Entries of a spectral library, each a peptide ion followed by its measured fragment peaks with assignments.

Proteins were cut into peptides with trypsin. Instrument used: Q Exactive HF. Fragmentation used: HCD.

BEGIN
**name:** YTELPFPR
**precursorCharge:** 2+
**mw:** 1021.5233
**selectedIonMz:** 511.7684
|mass/charge|Intensity|ion|
|:-:|:-:|:-:|
|516.292|1.00|y(4)|
|136.076|0.66|imm(Y)|
|758.421|0.49|y(6)|
|237.124|0.38|a(2)|
|247.108|0.32|b(2)-H2O|
|376.151|0.30|b(3)-H2O|
|629.380|0.25|y(5)|
|192.102|0.25||
|209.171|0.21||
|859.468|0.20|y(7)|
|203.121|0.19||
|265.118|0.18|b(2)|
|394.161|0.16|b(3)|
|793.412|0.13||
|219.116|0.12||
|248.160|0.12||
|302.089|0.12||
|255.145|0.10|y(2)-NH3|
|777.420|0.09||
|729.415|0.05||
|231.096|0.05|internal-TE|
|272.172|0.05|y(2)|
|158.099|0.04||
|419.239|0.03|y(3)|
|104.053|0.03||
|129.103|0.03||
|230.082|0.03||
|147.112|0.03||
|344.182|0.03|internal-TEL|
|244.165|0.03||
|672.408|0.03||
|476.264|0.02||
|177.177|0.02||
END
Posterior probability: 99%

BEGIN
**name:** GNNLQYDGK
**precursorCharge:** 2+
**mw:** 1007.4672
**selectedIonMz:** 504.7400
|mass/charge|Intensity|ion|
|:-:|:-:|:-:|
|482.224|1.00|y(4)|
|204.135|0.98|y(2)|
|172.072|0.66|b(2)|
|610.282|0.64|y(5)|
|129.102|0.59|y(1)-H2O|
|593.256|0.47|y(5)-NH3|
|723.371|0.45|y(6)|
|319.160|0.43|y(3)|
|127.050|0.39||
|269.089|0.39|b(3)-NH3|
|837.407|0.38|y(7)|
|337.152|0.37||
|136.076|0.34|imm(Y)|
|286.115|0.31|b(3)|
|209.294|0.26||
|592.271|0.26|y(5)-H2O|
|302.092|0.24||
|209.269|0.24||
|155.045|0.24|b(2)-NH3|
|147.113|0.23|y(1)|
|382.175|0.17|b(4)-NH3|
|101.071|0.11|imm(Q)|
|175.119|0.10||
|200.140|0.10|internal-NL-CO|
|495.252|0.10||
|186.124|0.10|y(2)-H2O|
|247.108|0.09||
|820.384|0.09|y(7)-NH3|
|464.213|0.09|y(4)-H2O|
|530.768|0.09||
|587.322|0.09||
|493.203|0.08||
|371.206|0.08|a(4)|
|212.066|0.08||
|264.135|0.08||
|275.099|0.07||
|130.086|0.07|y(1)-NH3|
|354.179|0.07||
|228.133|0.07|internal-NL|
|189.087|0.07||
|715.377|0.07||
|620.267|0.07||
|242.149|0.06|internal-LQ|
|403.155|0.06||
|143.118|0.06||
|446.724|0.06||
|301.147|0.06|y(3)-H2O|
|157.133|0.06||
|390.128|0.06||
|576.648|0.05||
|362.200|0.05||
|475.193|0.05||
|144.077|0.05|a(2)|
|399.199|0.05|b(4)|
END
Posterior probability: 99%

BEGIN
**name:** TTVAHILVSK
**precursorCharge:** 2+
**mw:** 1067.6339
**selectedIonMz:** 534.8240
|mass/charge|Intensity|ion|
|:-:|:-:|:-:|
|869.417|1.00||
|203.102|0.89|b(2)|
|767.478|0.86|y(7)|
|130.086|0.75|y(1)-NH3|
|234.145|0.71|y(2)|
|200.103|0.68||
|284.159|0.63|b(3)-H2O|
|183.077|0.60||
|696.442|0.59|y(6)|
|175.107|0.58|a(2)|
|866.546|0.57|y(8)|
|129.102|0.50|y(1)-H2O|
|147.113|0.48|y(1)|
|185.092|0.43|b(2)-H2O|
|433.777|0.42|y(8)^2+|
|136.076|0.40||
|392.195|0.40||
|446.298|0.36|y(4)|
|209.803|0.34||
|505.280|0.33||
|623.355|0.32|b(6)|
|755.374|0.30||
|166.050|0.28||
|384.242|0.26|y(7)^2+|
|736.438|0.23|b(7)|
|333.214|0.23|y(3)|
|510.268|0.23|b(5)|
|484.301|0.22|y(9)^2+|
|216.135|0.22|y(2)-H2O|
|835.509|0.22|b(8)|
|559.382|0.21|y(5)|
|302.092|0.20||
|668.341|0.20||
|348.726|0.20|y(6)^2+|
|435.272|0.19|internal-AHIL|
|980.460|0.18||
|302.172|0.18|b(3)|
|157.097|0.18||
|209.825|0.14||
|278.154|0.11||
|852.397|0.11||
|633.406|0.11||
|503.809|0.10||
|322.187|0.09|internal-AHI|
|193.098|0.09||
|718.403|0.08||
|173.128|0.08|internal-TV-CO|
|201.125|0.06|internal-TV|
|506.346|0.06||
|231.098|0.06||
|1038.609|0.06||
|101.071|0.06||
|512.805|0.06||
|110.072|0.06|imm(H)|
|851.406|0.05||
|288.448|0.05||
|482.278|0.05||
|490.235|0.05||
|804.409|0.05||
|621.372|0.05||
|326.115|0.05||
|504.299|0.05||
|431.158|0.05||
|123.512|0.05||
|215.137|0.05||
|310.444|0.05||
|172.109|0.04||
|264.645|0.04||
|177.069|0.04||
|200.333|0.04||
|317.934|0.04||
END
Posterior probability: 99%